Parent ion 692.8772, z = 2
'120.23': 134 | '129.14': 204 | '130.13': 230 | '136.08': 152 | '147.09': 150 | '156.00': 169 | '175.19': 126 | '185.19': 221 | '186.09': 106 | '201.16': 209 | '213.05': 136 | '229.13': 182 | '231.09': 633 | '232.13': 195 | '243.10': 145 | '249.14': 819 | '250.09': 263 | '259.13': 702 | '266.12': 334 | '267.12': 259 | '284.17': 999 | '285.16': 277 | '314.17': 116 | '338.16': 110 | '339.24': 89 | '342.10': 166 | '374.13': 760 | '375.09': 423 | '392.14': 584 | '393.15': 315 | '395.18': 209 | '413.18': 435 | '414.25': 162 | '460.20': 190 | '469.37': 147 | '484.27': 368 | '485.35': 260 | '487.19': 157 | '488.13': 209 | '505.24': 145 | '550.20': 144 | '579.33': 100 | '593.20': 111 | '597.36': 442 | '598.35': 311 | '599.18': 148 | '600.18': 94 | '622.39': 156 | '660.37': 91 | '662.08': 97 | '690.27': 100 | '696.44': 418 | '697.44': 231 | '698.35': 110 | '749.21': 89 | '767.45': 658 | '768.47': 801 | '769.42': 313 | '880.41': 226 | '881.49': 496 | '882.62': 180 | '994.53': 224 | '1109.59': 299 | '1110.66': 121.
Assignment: EFDLLAVLAEHK - firm, 99%
PTMs: none | Theoretical neutral mass: 1383.7398 Da | Mass error: +0.0 ppm | Intensity explained: 49% | Cleavages seen: 9 of 11 | Taxon: Mycolicibacterium smegmatis | Precursor neutral mass: 1383.740 Da | Order taken from the database: E1-D3
Matched peaks: {"284.17": "y2", "249.14": "a2", "374.13": "b3-H2O", "259.13": "b2-H2O", "767.45": "y7", "392.14": "b3", "597.36": "y5", "413.18": "y3", "696.44": "y6", "484.27": "y4", "266.12": "y2-H2O", "697.44": "y6 iso1", "130.13": "y1-NH3", "880.41": "y8", "395.18": "y3-H2O", "129.14": "y1-H2O", "414.25": "y3 iso1", "487.19": "b4-H2O", "147.09": "y1", "505.24": "b4", "120.23": "F immonium", "579.33": "y5-H2O"}

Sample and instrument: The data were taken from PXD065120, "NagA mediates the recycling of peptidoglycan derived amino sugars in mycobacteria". Sample: Mycolicibacterium smegmatis. Sample conditions: material: whole cells; medium: Middlebrook 7H9; time: mid-exponential phase (OD600 0.8); genotype: nagA deletion mutant. The proteins underwent trypsin digestion. What were the spectra measured on? Orbitrap Fusion. Expect fragment mass errors of up to 0.5 m/z.